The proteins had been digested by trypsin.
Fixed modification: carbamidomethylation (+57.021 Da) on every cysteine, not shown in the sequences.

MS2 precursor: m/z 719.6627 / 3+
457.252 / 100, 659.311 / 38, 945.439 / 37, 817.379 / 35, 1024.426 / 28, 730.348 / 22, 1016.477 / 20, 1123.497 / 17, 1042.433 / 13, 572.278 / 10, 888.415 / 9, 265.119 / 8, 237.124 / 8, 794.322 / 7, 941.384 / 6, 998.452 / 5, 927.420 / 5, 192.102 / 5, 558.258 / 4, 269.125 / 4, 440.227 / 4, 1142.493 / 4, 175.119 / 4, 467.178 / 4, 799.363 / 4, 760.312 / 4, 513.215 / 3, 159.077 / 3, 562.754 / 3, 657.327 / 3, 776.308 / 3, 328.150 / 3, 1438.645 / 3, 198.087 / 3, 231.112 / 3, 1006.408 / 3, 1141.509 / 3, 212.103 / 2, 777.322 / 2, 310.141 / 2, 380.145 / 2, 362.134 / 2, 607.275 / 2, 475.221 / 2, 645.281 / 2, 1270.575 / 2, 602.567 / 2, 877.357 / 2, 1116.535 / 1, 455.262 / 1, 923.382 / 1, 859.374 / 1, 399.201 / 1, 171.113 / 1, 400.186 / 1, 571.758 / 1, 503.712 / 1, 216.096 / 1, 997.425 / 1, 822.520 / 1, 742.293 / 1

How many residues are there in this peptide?
Length: 21 residues.

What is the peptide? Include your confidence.
YTDSPTEFTVAGASASDPNAR
Confidence: 99%
Other possibilities: none in contention

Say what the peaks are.
457.252 [y4] | 659.311 [y6] | 945.439 [y10] | 817.379 [y8] | 1024.426 [b9-H2O] | 730.348 [y7] | 1016.477 [y11] | 1123.497 [b10-H2O] | 1042.433 [b9] | 572.278 [y5] | 888.415 [y9] | 265.119 [b2] | 237.124 [a2] | 794.322 [b7] | 941.384 [b8] | 927.420 [y10-H2O] | 440.227 [y4-NH3] | 175.119 [y1] | 467.178 [b4] | 799.363 [y8-H2O] | 159.077 [int(AS)] | 776.308 [b7-H2O] | 328.150 [int(PTE)] | 198.087 [int(GAS-H2O)] | 1141.509 [b10] | 212.103 [int(PN)] | 310.141 [int(PTE-H2O)] | 380.145 [b3] | 362.134 [b3-H2O] | 475.221 [int(PTEF)] | 923.382 [b8-H2O] | 171.113 [int(VA)] | 400.186 [y8-H2O++] | 216.096 [int(GAS)]

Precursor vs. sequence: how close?
Taking 719.6625 as the calculated m/z, the error equals +0.2 ppm.

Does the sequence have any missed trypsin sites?
None were missed.